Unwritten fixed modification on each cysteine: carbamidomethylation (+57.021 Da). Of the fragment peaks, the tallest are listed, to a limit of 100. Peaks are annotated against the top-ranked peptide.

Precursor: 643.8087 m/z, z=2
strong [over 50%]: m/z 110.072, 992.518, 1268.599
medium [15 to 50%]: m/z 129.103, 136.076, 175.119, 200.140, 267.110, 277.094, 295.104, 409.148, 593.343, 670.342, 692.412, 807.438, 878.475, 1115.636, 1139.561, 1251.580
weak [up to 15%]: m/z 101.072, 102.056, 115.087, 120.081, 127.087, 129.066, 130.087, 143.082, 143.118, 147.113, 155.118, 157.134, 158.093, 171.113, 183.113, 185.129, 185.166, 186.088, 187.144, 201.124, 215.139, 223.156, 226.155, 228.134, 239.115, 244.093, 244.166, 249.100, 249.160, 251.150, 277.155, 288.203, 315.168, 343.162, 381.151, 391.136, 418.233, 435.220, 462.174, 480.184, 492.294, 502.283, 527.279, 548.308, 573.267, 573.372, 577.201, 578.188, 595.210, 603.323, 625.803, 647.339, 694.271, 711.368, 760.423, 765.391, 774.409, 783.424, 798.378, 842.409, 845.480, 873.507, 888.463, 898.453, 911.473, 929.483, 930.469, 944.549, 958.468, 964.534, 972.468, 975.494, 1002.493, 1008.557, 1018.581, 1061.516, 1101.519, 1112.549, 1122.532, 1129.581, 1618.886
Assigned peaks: y1 +R at 175.12; y2 +I at 288.20; y4 +GF at 492.29; y5 +T at 593.34; y6 +V at 692.41; y7 +D at 807.44; y8 +A at 878.48; y9 +N at 992.52; y10 +H at 1129.58; b2 +[Formyl]-EH at 295.10; b3 +N at 409.15; b4 +A at 480.18; b5 +D at 595.21; y1-NH3 at 158.09; y9-NH3 at 975.49; y10-NH3 at 1112.55; b2-H2O at 277.09; b3-H2O at 391.14; b4-H2O at 462.17; b5-H2O at 577.20; b5-NH3 at 578.19; a2 at 267.11; a3 at 381.15; VT-H2O internal at 183.11; NA internal at 186.09; VT internal at 201.12; imm(E) at 102.06; imm(H) at 110.07; imm(F) at 120.08
Leading candidate: [Formyl]-EHNADVTGFIR
Estimated probability: 85%
Modified residues: formylation on the N-terminus; Calculated mass: 1285.6051 Da; Backbone bonds with an ion: 9 of 10; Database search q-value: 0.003; From protein: Elongation factor Ts (tsf, A0ABD0BS32); Protein's organism: Enterobacter cloacae; Precursor neutral mass: 1285.603 Da

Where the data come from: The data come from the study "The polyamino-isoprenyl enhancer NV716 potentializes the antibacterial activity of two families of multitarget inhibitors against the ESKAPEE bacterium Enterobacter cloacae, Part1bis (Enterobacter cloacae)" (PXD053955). Taxonomy: Enterobacter cloacae. Sample conditions: strain: ATCC 23355; material: cell lysate; extract: streptavidin enrichment of click-labelled proteins. Proteins were digested with trypsin. Measurements were performed with Q Exactive Plus as the instrument. These are deconvoluted peaks, so an ion of higher charge, the precursor included, can appear at its 1+ m/z.